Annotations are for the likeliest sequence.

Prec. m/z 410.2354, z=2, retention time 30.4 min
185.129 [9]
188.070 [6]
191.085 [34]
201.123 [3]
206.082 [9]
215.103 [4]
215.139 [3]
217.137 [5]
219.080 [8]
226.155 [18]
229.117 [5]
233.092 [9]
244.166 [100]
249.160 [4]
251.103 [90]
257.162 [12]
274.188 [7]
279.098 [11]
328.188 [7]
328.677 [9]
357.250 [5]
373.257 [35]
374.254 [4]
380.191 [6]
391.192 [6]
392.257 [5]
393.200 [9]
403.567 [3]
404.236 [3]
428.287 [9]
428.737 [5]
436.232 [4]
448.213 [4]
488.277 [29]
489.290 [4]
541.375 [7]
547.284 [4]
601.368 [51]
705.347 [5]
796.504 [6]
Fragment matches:
y2 +PK 244.166
y3 +I 357.250
y4 +A 428.287
y5 +I 541.375
b2 +DY 279.098
y2-H2O 226.155
a2 251.103
Best match: DYIAIPK (prob. 98%)
Chemical formula: C39H62N8O11
Calculated mass: 818.4538 Da
Backbone bonds with an ion: 4 of 6
Neutral mass: 818.456 Da

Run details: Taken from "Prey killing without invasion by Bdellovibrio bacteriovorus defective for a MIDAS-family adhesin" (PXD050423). The sample: organism: Escherichia coli prey with Bdellovibrio bacteriovorus predator; strain: B. bacteriovorus HD100 Δbd0875 on E. coli S17-1; material: empty bdelloplasts enriched by Percoll gradient; genotype: predator deletion of bd0875 (MIDAS adhesin). The digest was prepared with trypsin. Peptides were fragmented with HCD and the spectra were recorded on Q Exactive.